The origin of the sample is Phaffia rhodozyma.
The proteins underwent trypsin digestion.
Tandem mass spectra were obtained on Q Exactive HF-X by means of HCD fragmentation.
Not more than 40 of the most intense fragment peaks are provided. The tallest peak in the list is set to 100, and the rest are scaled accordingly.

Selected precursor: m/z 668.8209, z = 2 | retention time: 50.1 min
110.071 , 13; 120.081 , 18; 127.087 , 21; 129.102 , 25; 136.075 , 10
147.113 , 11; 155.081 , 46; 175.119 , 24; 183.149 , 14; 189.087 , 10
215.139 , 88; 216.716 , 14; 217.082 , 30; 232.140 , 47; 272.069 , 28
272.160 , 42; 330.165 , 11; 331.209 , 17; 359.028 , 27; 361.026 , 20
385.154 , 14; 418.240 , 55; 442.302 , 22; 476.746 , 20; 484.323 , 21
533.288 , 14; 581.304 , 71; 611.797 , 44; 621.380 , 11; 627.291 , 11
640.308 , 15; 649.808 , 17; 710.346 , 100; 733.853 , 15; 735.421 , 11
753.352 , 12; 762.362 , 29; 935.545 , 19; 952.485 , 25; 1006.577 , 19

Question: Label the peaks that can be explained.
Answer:
mz,ion
136.075,Imm-Y
175.119,y1
232.140,y2
272.069,b2
331.209,y3
385.154,b3
418.240,y4
476.746,y7 2+
533.288,y8 2+
581.304,y5
627.291,b4
710.346,y6
952.485,y7

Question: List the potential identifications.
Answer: (pyro)-QC(cam)LK(gg)EYSVGR, very high

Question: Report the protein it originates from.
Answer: Kynurenine 3-monooxygenase (BNA4, A0A0F7SVL4), residues 371 to 380.